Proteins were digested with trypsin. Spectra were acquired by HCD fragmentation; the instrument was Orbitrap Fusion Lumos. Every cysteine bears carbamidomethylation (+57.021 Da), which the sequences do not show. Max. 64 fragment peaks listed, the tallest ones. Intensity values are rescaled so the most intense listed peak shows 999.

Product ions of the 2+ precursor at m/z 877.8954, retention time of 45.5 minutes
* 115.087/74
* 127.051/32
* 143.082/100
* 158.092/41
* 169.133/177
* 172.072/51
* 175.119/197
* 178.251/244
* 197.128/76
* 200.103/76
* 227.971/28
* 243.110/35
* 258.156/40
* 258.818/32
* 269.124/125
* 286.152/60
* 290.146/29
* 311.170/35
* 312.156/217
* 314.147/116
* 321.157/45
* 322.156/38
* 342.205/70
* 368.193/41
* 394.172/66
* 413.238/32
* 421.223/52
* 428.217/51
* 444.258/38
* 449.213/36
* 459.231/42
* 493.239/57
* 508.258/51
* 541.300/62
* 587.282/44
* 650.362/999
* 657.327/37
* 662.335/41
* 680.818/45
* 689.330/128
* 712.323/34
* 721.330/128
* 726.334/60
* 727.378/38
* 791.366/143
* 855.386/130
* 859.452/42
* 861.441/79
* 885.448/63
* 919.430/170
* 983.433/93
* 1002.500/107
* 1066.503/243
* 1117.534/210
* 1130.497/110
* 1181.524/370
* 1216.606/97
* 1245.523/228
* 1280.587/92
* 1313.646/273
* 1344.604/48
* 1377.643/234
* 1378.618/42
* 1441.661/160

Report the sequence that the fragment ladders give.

Precursor at m/z 877.8954 and 2+, hence neutral mass 1753.776 Da.

y series, C-terminal residue first, counted from water plus a proton (19.018):
y1 175.119: +156.101 = R
y2 322.156: +147.037 = M(+15.99)
y3 421.223: +99.067 = V
y4 508.258: +87.035 = S
y6 726.334: +218.076 = a mass that would fit A + M(+15.99), or M + S
y7 855.386: +129.052 = E
y8 983.433: +128.047 = Q
y9 1130.497: +147.064 = F
y10 1245.523: +115.026 = D
y11 1344.604: +99.081 = V
y12 1441.661: +97.057 = P
What remains between the final y ion and the whole peptide (MH+)? 313.12 = a gap of unknown composition

b series read N-terminus first; origin at a proton (1.007):
b2 143.082: +142.075 = a gap consistent with A + A
b3 200.103: +57.021 = G
b4 314.147: +114.044 = N

Result: [142.075 Da]GNPVDFQE[218.076 Da]SVM(ox)R, incomplete where a mass is shown.

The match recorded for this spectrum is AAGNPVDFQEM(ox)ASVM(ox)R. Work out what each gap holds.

142.075 = AA (calculated 142.074)
218.076 = M(ox)A (calculated 218.073)
Total: 1753.776 Da calculated, 1753.776 Da from the precursor.

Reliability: 99%
Peak identities:
175.119,y1
322.156,y2
421.223,y3
508.258,y4
726.334,y6
855.386,y7
983.433,y8
1130.497,y9
1245.523,y10
1344.604,y11
1441.661,y12
721.330,y12(2+)
143.082,b2
200.103,b3
314.147,b4
158.092,y1-NH3
258.156,y2-CH4SO
444.258,y4-CH4SO
662.335,y6-CH4SO
919.430,y8-CH4SO
1066.503,y9-CH4SO
1181.524,y10-CH4SO
689.330,y12-CH4SO(2+)
712.323,y12-H2O(2+)
394.172,b5-NH3
493.239,b6-NH3
115.087,a2
286.152,a4
243.110,int. AGN
269.124,int. GNP
312.156,int. PVD
368.193,int. GNPV
587.282,int. PVDFQ